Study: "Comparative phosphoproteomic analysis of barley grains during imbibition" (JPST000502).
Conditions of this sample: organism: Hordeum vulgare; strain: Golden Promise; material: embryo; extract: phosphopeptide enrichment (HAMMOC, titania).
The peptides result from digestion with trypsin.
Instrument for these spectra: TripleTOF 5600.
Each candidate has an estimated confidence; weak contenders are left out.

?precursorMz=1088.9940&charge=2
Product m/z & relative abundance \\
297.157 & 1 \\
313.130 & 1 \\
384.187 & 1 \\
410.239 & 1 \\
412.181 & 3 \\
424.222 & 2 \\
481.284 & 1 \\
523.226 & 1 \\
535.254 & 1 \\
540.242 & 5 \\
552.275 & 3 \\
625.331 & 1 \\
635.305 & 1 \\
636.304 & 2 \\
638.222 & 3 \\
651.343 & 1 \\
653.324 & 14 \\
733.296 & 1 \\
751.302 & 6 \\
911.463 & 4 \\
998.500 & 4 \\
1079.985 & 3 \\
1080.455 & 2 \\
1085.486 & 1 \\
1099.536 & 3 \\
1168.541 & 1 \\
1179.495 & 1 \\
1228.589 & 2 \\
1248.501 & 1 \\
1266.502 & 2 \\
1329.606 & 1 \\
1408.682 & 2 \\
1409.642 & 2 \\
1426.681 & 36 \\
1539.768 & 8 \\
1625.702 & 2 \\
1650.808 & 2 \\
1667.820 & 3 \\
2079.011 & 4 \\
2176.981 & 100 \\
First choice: AGDS(+79.97)VQLPTETSPYVQYNK
ID confidence: high
Modifications: phosphorylation on S4; Molecular formula: C92H142N23O36P; Calculated mass: 2175.9725 Da; Precursor mass error: +0.4 ppm; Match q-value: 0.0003; Observed mass: 2175.973 Da; Order not fixed by the main ion series: A1-V5, P13-Y14, Y17-K19
Ions assigned: [(2176.981, "precursor"), (1426.681, "y12"), (653.324, "b7-H3PO4"), (1539.768, "y13"), (751.302, "b7"), (540.242, "b6-H3PO4"), (911.463, "y7"), (998.500, "y8"), (412.181, "b5-H3PO4"), (1667.820, "y14"), (1099.536, "y9"), (1079.985, "precursor-H2O(2+)"), (638.222, "b6"), (552.275, "y4"), (1625.702, "b15"), (1228.589, "y10"), (424.222, "y3"), (1266.502, "b12"), (1408.682, "y12-H2O"), (1650.808, "y14-NH3"), (1409.642, "y12-NH3"), (1179.495, "b11"), (733.296, "b7-H2O"), (651.343, "y5"), (1329.606, "y11"), (1168.541, "b12-H3PO4"), (1248.501, "b12-H2O"), (535.254, "y4-NH3")]